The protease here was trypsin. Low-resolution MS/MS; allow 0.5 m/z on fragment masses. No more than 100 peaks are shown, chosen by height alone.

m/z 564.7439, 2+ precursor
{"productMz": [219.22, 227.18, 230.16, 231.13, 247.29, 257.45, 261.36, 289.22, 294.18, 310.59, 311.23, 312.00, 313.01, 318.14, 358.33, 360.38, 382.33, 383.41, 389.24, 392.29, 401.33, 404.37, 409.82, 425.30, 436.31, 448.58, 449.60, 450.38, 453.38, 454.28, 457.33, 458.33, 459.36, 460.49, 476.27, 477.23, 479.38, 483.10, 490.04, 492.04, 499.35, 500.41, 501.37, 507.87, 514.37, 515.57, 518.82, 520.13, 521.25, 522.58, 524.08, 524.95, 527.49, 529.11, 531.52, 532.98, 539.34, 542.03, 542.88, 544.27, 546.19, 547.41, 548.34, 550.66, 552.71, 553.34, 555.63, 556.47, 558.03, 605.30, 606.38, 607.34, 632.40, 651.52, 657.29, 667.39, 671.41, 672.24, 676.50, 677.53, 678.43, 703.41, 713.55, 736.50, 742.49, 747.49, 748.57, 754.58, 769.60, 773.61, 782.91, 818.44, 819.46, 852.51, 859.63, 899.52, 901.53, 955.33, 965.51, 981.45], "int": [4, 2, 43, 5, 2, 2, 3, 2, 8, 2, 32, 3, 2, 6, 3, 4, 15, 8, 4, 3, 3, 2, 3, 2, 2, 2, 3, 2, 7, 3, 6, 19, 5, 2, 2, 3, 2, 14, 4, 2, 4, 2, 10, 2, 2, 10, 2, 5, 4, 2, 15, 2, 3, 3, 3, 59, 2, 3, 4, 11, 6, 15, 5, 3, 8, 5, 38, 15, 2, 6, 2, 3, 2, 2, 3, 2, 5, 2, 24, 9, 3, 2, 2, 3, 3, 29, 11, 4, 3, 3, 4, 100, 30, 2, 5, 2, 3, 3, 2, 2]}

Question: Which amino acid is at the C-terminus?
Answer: The residue is arginine (R).

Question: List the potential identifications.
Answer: YM[Oxidation]AAAM[Oxidation]GPER
Confidence: very strong

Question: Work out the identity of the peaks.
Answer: {"311.23": "b(2)", "382.33": "b(3)", "401.33": "y(3)", "425.30": "a(4)", "453.38": "b(4)", "454.28": "b(4)+i", "458.33": "y(4)", "459.36": "y(4)+i", "524.08": "b(5)", "524.95": "b(5)+i", "555.63": "parent-H2O^2", "605.30": "y(5)", "606.38": "y(5)+i", "671.41": "b(6)", "672.24": "b(6)+i", "676.50": "y(6)", "677.53": "y(6)+i", "747.49": "y(7)", "748.57": "y(7)+i", "818.44": "y(8)", "819.46": "y(8)+i"}

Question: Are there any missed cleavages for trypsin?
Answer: There are none.